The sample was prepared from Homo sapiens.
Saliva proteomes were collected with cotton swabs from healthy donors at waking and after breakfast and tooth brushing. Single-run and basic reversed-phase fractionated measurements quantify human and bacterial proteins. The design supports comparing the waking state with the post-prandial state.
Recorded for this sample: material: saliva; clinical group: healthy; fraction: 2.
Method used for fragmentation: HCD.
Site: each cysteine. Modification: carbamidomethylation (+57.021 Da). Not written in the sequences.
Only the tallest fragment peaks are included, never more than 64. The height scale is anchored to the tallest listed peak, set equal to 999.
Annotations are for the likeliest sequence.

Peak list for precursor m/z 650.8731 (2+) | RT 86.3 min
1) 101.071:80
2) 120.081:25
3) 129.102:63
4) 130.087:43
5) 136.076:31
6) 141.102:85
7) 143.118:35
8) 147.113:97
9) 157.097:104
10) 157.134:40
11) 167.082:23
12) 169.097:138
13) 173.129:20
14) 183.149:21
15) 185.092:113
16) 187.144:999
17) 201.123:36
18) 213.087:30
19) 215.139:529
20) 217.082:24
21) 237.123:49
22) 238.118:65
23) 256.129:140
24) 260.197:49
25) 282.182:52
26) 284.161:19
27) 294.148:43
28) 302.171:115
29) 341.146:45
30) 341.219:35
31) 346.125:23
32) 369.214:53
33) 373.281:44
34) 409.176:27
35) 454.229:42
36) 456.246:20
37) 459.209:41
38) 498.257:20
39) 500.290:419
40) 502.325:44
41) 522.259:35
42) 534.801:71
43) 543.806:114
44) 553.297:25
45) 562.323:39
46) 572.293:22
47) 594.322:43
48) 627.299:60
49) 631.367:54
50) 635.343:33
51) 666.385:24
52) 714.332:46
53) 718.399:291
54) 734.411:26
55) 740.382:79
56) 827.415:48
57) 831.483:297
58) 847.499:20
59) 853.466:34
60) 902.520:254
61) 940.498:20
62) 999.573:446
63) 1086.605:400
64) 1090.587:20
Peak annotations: 147.113 y1 | 260.197 y2 | 373.281 y3 | 502.325 y4 | 631.367 y5 | 718.399 y6 | 831.483 y7 | 902.520 y8 | 999.573 y9 | 500.290 y9++ | 1086.605 y10 | 543.806 y10++ | 215.139 b2 | 302.171 b3 | 129.102 y1-H2O | 130.087 y1-NH3 | 534.801 y10-H2O++ | 284.161 b3-H2O | 187.144 a2 | 141.102 int PA-CO | 157.097 int SP-CO | 167.082 int SP-H2O | 169.097 int PA | 173.129 int LS-CO | 185.092 int SP | 201.123 int LS | 217.082 int SQ(deam) | 238.118 int SPA-H2O | 256.129 int SPA | 282.182 int PAL | 346.125 int SQ(deam)E | 369.214 int LSPA | 459.209 int LSQ(deam)E | 498.257 int PALSQ(deam) | 627.299 int PALSQ(deam)E
Ranking:
1) TLSPALSQ(deam)ELLK (high, 99%)
Modified residues: deamidation on Q8
Molecular formula: C58H101N13O20
Explained intensity: 84%
Cleavages seen: 10 of 11
Source protein: Involucrin (IVL, P07476)
Location: 10-21
Organism: Homo sapiens
Measured neutral mass: 1299.732 Da
Residues whose order the peaks leave open: T1-L2